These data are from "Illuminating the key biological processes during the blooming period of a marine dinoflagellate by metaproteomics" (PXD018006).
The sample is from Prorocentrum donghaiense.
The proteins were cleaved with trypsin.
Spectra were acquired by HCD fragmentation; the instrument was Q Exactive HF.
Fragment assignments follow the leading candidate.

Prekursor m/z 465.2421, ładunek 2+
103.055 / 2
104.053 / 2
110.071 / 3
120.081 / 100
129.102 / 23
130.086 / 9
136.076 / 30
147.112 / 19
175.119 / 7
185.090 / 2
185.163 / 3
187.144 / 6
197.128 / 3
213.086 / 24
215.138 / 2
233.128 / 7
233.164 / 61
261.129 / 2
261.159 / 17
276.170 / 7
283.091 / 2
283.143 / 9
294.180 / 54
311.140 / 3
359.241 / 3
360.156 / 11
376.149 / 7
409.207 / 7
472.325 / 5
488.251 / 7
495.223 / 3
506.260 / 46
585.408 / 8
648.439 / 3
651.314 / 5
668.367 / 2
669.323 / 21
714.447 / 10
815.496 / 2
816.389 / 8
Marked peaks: 120.08 (immonium F), 129.10 (y_1-H2O+), 130.09 (y_1-NH3+), 136.08 (immonium Y), 147.11 (y_1+), 185.09 (int(PD-CO)), 213.09 (int(PD)), 233.16 (a_2+), 261.16 (b_2+), 276.17 (y_2-H2O+), 283.14 (int(FY-CO)), 294.18 (y_2+), 311.14 (int(FY)), 360.16 (int(PDF)), 376.15 (int(YPD)), 409.21 (y_3+), 488.25 (y_4-H2O+), 506.26 (y_4+), 651.31 (y_5-H2O+), 669.32 (y_5+), 816.39 (y_6+)
Match: IFYPDFK
Confidence: near certain
Precursor mass error: +0.2 ppm
Explained intensity: 86%
From protein: Uncharacterized protein (PCOR1329_LOCUS72574, A0ABN9X1I9)
Neutral mass: 928.470 Da